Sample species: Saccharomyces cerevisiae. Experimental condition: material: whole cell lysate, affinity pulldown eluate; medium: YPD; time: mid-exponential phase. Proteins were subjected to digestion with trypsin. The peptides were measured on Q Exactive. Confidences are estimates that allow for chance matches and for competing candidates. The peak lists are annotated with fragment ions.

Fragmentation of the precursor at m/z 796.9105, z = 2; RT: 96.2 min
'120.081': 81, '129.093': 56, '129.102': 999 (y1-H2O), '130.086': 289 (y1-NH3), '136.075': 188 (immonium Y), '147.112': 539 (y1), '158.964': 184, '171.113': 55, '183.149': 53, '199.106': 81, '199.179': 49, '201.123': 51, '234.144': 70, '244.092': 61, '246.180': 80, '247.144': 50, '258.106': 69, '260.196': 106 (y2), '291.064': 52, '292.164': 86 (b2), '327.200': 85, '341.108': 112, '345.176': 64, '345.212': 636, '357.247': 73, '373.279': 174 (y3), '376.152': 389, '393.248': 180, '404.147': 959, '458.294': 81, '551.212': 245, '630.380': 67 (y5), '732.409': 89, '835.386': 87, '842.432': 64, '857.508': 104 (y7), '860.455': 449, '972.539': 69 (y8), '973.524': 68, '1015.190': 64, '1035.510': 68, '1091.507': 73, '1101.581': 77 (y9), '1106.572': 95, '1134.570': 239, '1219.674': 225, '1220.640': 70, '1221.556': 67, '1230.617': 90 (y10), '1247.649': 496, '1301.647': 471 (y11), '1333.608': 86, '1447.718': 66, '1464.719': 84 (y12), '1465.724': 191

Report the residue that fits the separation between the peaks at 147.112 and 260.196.
With a residue mass of 113.084, leucine or isoleucine (L/I) matches the gap of 113.084.

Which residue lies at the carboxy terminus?
That is lysine (K).

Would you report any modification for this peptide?
No modification to report.

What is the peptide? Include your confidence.
KYAEEDQVQELLK
Confidence: almost certain
Lower-ranked matches: none found

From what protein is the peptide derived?
26S proteasome regulatory subunit RPN3 (RPN3, P40016), residues 24 to 36.

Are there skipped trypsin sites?
It contains 1, located after K1.

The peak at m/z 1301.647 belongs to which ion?
mz=1301.647; ion=y11; description=the last 11 residues (AEEDQVQELLK), charge 1+

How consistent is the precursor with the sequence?
Computed m/z 796.9120, giving -1.8 ppm error.